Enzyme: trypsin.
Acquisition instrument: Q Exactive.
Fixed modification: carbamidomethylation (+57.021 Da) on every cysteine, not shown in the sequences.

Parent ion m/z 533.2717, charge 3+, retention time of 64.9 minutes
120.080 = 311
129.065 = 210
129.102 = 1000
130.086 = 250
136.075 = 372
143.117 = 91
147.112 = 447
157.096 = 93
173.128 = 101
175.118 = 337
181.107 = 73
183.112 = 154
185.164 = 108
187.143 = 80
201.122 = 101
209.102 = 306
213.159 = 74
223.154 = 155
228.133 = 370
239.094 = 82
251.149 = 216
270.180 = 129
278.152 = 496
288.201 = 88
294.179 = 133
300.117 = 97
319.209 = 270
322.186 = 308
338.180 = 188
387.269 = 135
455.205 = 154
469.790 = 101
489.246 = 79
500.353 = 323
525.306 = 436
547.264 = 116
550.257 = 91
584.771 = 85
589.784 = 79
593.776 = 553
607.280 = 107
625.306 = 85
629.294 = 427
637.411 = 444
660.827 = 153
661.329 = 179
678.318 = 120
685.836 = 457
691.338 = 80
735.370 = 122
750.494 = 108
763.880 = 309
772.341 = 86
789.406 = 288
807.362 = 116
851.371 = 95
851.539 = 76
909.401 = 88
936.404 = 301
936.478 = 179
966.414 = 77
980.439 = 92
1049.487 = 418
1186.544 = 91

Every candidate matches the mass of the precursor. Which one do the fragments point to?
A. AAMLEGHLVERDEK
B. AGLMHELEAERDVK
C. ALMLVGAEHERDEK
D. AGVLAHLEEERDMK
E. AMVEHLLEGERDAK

Choice D, AGVLAHLEEERDMK. Matched b and y ions by option: 2 for A, 5 for B, 2 for C, 15 for D and 3 for E.

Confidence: 0.99
Marked peaks: {"129.065": "b2", "129.102": "y1-H2O", "130.086": "y1-NH3", "147.112": "y1", "228.133": "b3", "270.180": "internal-GVL", "278.152": "y2", "322.186": "internal-LAH", "584.771": "y9-H2O++", "593.776": "y9++", "629.294": "y10++", "660.827": "b12++", "661.329": "b12++ isotope", "678.318": "y5", "685.836": "y11++", "735.370": "y12++", "763.880": "y13++", "807.362": "y6", "936.404": "y7", "1049.487": "y8", "1186.544": "y9"}